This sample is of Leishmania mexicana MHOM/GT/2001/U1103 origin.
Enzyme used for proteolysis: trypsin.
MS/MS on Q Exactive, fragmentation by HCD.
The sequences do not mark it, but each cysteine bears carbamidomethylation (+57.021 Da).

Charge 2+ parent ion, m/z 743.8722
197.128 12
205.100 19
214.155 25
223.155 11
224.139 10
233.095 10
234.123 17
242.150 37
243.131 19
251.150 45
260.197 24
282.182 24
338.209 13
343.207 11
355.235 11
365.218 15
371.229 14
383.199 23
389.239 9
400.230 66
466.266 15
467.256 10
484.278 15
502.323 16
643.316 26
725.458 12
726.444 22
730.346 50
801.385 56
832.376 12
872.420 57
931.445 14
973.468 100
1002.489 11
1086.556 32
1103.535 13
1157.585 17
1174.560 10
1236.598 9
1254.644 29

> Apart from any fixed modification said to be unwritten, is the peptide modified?
No reportable modification.

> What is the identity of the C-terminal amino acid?
R = arginine.

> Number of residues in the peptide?
16 residues.

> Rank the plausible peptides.
TMPAITAASGGEPGAR [confident, 99%]

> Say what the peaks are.
y4 = 400.23, y7 = 643.32, y8 = 730.35, y9 = 801.39, y10 = 872.42, y11 = 973.47, y12 = 1086.56, y13 = 1157.59, y14 = 1254.64, b2 = 233.10, y4-NH3 = 383.20, a2 = 205.10, int. PAI = 282.18

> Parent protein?
Uncharacterized protein (LMXM_13_0850, E9APA9), residues 782 to 797.

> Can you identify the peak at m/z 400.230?
m/z 400.230 is assigned as y4, that is, the last 4 residues (PGAR), charge 1+.